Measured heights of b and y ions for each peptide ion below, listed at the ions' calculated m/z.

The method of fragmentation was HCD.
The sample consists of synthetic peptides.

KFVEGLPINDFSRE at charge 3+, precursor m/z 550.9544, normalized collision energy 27
148.060/2(y1) 269.635/1(y4(2+)) 304.162/2(y2) 337.697/3(b6(2+))
375.239/3(b3) 384.170/5(y6(2+)) 386.224/21(b7(2+)) 391.194/13(y3)
489.238/47(y8(2+)) 504.282/3(b4) 538.262/22(y4) 557.301/2(b10(2+))
561.303/12(b5) 653.289/25(y5) 674.387/100(b6) 767.332/68(y6)
771.440/4(b7) 880.416/7(y7) 884.524/12(b8) 977.469/6(y8)
1113.594/1(b10)

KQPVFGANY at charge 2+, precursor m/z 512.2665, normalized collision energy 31
182.081/100(y1) 257.161/36(b2) 296.124/56(y2) 329.190/9(b6(2+))
367.161/5(y3) 424.183/5(y4) 453.282/55(b4) 571.251/15(y5)
600.350/33(b5) 657.372/89(b6) 728.409/78(b7) 767.372/25(y7)
842.452/49(b8)

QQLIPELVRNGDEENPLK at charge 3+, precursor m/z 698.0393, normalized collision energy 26
147.113/1(y1) 257.124/4(b2) 357.250/1(y3) 370.208/3(b3)
471.293/1(y4) 483.293/2(b4) 635.823/1(y11(2+)) 692.365/100(y12(2+))
729.378/2(y6) 805.413/92(y14(2+)) 861.955/9(y15(2+)) 918.497/15(y16(2+))

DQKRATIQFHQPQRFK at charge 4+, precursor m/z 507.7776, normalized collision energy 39
147.113/13(y1) 244.093/6(b2) 264.648/2(b4(2+)) 294.181/3(y2)
338.200/11(y5(2+)) 450.282/4(y3) 451.906/2(b11(3+)) 470.759/6(y7(2+))
471.262/6(b8(2+)) 484.257/2(b12(3+)) 528.289/2(b4) 544.293/6(y8(2+))
544.796/3(b9(2+)) 552.974/4(y13(3+)) 578.341/9(y4) 595.673/5(y14(3+))
599.326/25(b5) 608.323/4(y9(2+)) 613.325/7(b10(2+)) 675.394/100(y5)
700.374/4(b6) 803.452/14(y6) 940.511/5(y7) 941.516/8(b8)
1088.585/7(b9)

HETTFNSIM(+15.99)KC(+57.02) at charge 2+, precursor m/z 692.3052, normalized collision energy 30
179.048/16(y1) 267.109/100(b2) 307.143/60(y2) 368.156/11(b3)
454.179/38(y3) 730.315/16(b6) 817.348/19(b7) 930.432/29(b8)
1077.467/14(b9) 1117.502/39(y9) 1246.544/13(y10)

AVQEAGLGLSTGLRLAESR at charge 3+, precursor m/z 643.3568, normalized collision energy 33
171.113/19(b2) 175.119/11(y1) 262.151/35(y2) 299.171/15(b3)
428.214/9(b4) 499.251/2(b5) 501.788/1(y9(2+)) 545.304/19(y10(2+))
575.315/5(y5) 601.846/11(y11(2+)) 630.357/99(y12(2+)) 686.899/20(y13(2+))
715.410/100(y14(2+)) 750.928/100(y15(2+)) 815.450/89(y16(2+)) 879.479/54(y17(2+))

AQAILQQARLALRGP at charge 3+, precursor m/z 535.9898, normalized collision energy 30
200.103/19(b2) 271.140/9(b3) 491.301/2(y9(2+)) 555.331/9(y10(2+))
611.873/28(y11(2+)) 668.415/29(y12(2+)) 703.933/100(y13(2+)) 753.425/1(b7)
767.962/1(y14(2+))

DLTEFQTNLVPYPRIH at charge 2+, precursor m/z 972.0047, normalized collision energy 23
156.077/12(y1) 459.209/6(b4) 522.315/29(y4) 782.431/100(y6)
881.499/12(y7) 1062.510/12(b9) 1161.579/12(b10)

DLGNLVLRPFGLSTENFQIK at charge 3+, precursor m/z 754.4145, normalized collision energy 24
147.113/4(y1) 229.118/33(b2) 260.197/3(y2) 286.140/8(b3)
388.255/2(y3) 400.183/20(b4) 440.232/1(y7(2+)) 441.264/2(b8(2+))
483.748/4(y8(2+)) 513.267/29(b5) 535.324/2(y4) 591.835/3(b11(2+))
612.335/11(b6) 648.377/6(b12(2+)) 649.367/8(y5) 690.862/11(y12(2+))
725.419/3(b7) 742.417/1(b14(2+)) 768.912/27(y13(2+)) 778.409/7(y6)
825.454/81(y14(2+)) 874.988/100(y15(2+)) 879.457/12(y7) 881.520/9(b8)
931.530/41(y16(2+)) 966.489/16(y8) 988.552/17(y17(2+)) 1017.063/78(y18(2+))
1079.573/13(y9) 1136.595/4(y10) 1182.663/2(b11) 1295.747/2(b12)
1380.716/5(y12)

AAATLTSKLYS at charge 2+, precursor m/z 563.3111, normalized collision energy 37
106.050/13(y1) 143.081/100(b2) 214.119/33(b3) 269.113/19(y2)
299.166/7(y5(2+)) 315.166/19(b4) 428.250/6(b5) 492.274/9(y9(2+))
510.292/16(y4) 529.298/5(b6) 597.324/16(y5) 616.330/2(b7)
698.372/24(y6) 744.425/5(b8) 811.456/8(y7) 857.509/15(b9)
912.504/3(y8) 983.541/2(y9)

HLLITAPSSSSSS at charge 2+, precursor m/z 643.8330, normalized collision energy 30
106.050/6(y1) 193.082/35(y2) 251.150/30(b2) 280.114/7(y3)
325.205/1(b6(2+)) 364.234/18(b3) 367.146/3(y4) 373.732/11(b7(2+))
417.248/12(b8(2+)) 454.178/3(y5) 460.764/1(b9(2+)) 477.318/21(b4)
578.366/14(b5) 638.263/41(y7) 649.403/100(b6) 709.300/7(y8)
746.456/2(b7) 810.348/1(y9) 833.488/15(b8) 920.520/8(b9)
1007.552/9(b10) 1094.584/9(b11)

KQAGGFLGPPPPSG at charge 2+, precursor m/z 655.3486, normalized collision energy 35
163.071/2(y2) 257.161/2(b2) 260.124/34(y3) 328.198/2(b3)
351.700/2(b7(2+)) 357.177/100(y4) 380.211/6(b8(2+)) 385.219/2(b4)
428.737/9(b9(2+)) 442.241/2(b5) 454.230/48(y5) 477.264/4(b10(2+))
551.282/21(y6) 589.309/8(b6) 608.304/4(y7) 702.393/5(b7)
759.415/57(b8) 856.468/11(b9) 953.520/9(b10) 1050.573/3(b11)